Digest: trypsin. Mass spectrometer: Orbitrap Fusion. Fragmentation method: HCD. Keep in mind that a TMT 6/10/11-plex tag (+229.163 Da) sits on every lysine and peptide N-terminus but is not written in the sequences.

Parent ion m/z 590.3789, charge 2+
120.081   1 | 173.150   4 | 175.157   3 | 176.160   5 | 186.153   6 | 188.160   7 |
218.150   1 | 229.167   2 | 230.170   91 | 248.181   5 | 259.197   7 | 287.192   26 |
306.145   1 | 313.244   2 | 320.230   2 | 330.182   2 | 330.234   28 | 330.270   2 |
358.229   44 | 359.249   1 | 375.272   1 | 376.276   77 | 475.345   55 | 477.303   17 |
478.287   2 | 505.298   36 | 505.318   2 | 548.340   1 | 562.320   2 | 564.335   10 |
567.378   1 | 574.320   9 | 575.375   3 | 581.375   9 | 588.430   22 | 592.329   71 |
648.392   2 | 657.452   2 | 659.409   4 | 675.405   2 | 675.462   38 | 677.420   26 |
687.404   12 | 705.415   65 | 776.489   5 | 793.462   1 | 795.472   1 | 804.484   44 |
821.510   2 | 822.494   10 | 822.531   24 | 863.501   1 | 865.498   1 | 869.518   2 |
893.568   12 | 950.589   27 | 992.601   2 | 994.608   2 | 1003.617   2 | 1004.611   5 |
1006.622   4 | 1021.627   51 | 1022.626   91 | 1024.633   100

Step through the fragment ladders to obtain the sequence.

Given a precursor m/z of 590.3789 and a charge of 2+, the neutral mass equals 1178.743 Da.

y fragments, read from the C-terminus, starting with one water and one proton (19.018):
y1 376.276: +357.258 = K(+229.16)
y2 475.345: +99.069 = V
y3 588.430: +113.085 = L/I
y4 675.462: +87.032 = S
y5 822.531: +147.069 = F
y6 893.568: +71.037 = A
Intact peptide (MH+) less the final y ion: 286.18 = G with the terminal +229.16

Here is the b series, read from the N-terminus and starting from a proton (1.007):
b1 287.192: +286.185 = G with the terminal +229.16
b2 358.229: +71.037 = A
b3 505.298: +147.069 = F
b4 592.329: +87.031 = S
b5 705.415: +113.086 = L/I
b6 804.484: +99.069 = V
Step from the final b ion to the whole peptide (MH+ - H2O): 357.26 = K(+229.16)

Record: peptide GAFSIVK, matched; mass 1178.743 Da, calculated. The masses do not tell L from I, so that choice is not read from the ladders.

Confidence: firm, 99%
What each peak is:
- y1, 376.276
- y2, 475.345
- y3, 588.430
- y4, 675.462
- y5, 822.531
- y6, 893.568
- b1, 287.192
- b2, 358.229
- b3, 505.298
- b4, 592.329
- b5, 705.415
- b6, 804.484
- y1-NH3, 359.249
- y4-H2O, 657.452
- b4-H2O, 574.320
- b5-H2O, 687.404
- a1, 259.197
- a2, 330.234
- a3, 477.303
- a4, 564.335
- a5, 677.420
- a6, 776.489
- prec-H2O²⁺, 581.375
- internal-AFS, 306.145
- imm(F), 120.081
- whole tag, 230.170